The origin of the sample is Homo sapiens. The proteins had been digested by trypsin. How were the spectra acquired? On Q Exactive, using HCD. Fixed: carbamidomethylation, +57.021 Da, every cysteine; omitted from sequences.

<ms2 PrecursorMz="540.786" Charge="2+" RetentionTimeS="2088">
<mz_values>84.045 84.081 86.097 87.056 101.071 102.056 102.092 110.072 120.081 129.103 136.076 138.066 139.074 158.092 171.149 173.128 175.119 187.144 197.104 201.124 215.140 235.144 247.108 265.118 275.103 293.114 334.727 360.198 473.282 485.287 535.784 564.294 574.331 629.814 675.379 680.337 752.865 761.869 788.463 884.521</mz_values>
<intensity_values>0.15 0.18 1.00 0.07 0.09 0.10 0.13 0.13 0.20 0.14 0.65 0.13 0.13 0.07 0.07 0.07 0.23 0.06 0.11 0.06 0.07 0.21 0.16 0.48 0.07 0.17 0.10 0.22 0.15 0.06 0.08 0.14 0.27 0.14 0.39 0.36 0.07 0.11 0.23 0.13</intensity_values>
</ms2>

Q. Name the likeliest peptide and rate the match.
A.
#1 EYLTTLGQR - confident

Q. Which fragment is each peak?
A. 84.045 imm. E-H2O, 86.097 imm. L/I, 101.071 imm. Q, 102.056 a1, 136.076 imm. Y, 158.092 y1-NH3, 175.119 y1, 187.144 int. LT-CO, 215.140 int. LT, 265.118 a2, 275.103 b2-H2O, 293.114 b2, 360.198 y3, 473.282 y4, 574.331 y5, 675.379 y6, 788.463 y7

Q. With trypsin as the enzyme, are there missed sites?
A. No missed cleavages.

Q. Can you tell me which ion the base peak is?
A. At m/z 86.097 the ion is imm. L/I, which denotes the immonium ion of leucine or isoleucine.